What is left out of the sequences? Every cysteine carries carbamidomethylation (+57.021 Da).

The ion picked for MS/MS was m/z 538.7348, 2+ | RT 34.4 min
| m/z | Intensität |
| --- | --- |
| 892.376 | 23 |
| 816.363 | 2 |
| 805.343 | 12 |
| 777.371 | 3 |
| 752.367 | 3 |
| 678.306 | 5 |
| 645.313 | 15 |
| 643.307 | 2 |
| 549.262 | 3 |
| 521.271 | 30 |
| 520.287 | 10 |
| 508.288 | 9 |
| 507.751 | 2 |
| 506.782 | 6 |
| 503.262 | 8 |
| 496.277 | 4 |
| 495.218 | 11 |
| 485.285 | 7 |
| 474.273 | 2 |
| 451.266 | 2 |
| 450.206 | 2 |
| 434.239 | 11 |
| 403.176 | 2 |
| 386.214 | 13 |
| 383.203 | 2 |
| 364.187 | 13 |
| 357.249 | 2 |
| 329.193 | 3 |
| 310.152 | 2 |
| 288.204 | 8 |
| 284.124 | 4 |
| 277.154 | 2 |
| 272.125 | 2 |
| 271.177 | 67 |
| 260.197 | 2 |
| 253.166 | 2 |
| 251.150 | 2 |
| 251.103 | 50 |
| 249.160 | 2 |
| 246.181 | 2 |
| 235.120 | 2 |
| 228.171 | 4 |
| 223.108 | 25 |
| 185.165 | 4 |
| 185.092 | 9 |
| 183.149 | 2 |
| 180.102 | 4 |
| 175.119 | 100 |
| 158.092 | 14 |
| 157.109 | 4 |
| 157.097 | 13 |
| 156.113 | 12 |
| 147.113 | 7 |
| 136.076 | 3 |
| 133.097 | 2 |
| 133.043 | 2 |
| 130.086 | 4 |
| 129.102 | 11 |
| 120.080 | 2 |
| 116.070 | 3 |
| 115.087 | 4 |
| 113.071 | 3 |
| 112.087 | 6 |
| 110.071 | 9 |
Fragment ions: 175.119 y(1) +R, 329.193 y(3) +PG, 386.214 y(4) +G, 485.285 y(5) +V, 645.313 y(6) +C, 805.343 y(7) +C, 403.176 y(7)++, 892.376 y(8) +S, 495.218 y(9)++ +P, 185.092 b(2) +SP, 272.125 b(3) +S, 157.109 y(1)-H2O, 158.092 y(1)-NH3, 157.097 a(2), 112.087 immonium R-NH3, 133.043 immonium C(cam)
Peptide: SPSCCVGPGR 0.99
Calculated monoisotopic mass: 1075.4539 Da | Precursor error: +1.1 ppm | Bonds covered: 8 of 9 | Residues whose order the peaks leave open: P8-G9

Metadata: Protein digestion was performed with trypsin. Recorded with HCD fragmentation (instrument: Orbitrap Exploris 480).